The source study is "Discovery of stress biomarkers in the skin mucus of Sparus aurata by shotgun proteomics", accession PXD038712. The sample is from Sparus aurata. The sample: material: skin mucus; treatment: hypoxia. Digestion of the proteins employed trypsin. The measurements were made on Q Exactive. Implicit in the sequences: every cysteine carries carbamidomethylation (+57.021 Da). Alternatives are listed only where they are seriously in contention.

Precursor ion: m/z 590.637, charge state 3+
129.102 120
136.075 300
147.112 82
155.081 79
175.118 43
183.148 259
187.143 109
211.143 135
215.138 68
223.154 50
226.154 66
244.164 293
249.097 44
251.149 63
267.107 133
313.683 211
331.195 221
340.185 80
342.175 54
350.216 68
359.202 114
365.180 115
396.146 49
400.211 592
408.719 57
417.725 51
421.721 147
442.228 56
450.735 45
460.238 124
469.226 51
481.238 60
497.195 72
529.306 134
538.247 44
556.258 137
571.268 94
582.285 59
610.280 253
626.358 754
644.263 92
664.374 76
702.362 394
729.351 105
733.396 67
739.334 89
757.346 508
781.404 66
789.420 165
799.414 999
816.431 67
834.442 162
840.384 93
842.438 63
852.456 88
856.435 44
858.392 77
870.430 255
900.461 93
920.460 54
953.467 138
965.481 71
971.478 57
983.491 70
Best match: LTEHEFLTPLEESPK
Estimated confidence: 99%
Alternative assignments: none found
PTMs: none
Molecular formula: C80H124N18O27
Share of listed intensity explained: 64%
Bonds covered: 11 of 14
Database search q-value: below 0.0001
Source protein: Rho GDP-dissociation inhibitor 1 (ARHGDIA, A0A671YPH1)
Organism: Sparus aurata
Neutral mass: 1768.889 Da
Annotated peaks: y7 (799.414); y7++ (400.211); b6 (757.346); y6 (702.362); y2 (244.164); int. PL-CO (183.148); b7 (870.430); b5 (610.280); y3 (331.195); b8-H2O (953.467); int. PLEES (556.258); int. PL (211.143); int. EH (267.107); y4 (460.238); y1-H2O (129.102); a2 (187.143); a6 (729.351); y5-H2O (571.268); y8 (900.461); b6-H2O (739.334); y1 (147.112); int. PLE (340.185); int. TEHE (497.195); b2 (215.138); y7-H2O (781.404); y2-H2O (226.154); a7 (842.438); b4 (481.238); a5 (582.285); b8 (971.478); y4-H2O (442.228); int. PLEE (469.226); int. EHE (396.146); y8++ (450.735); int. EH-H2O (249.097)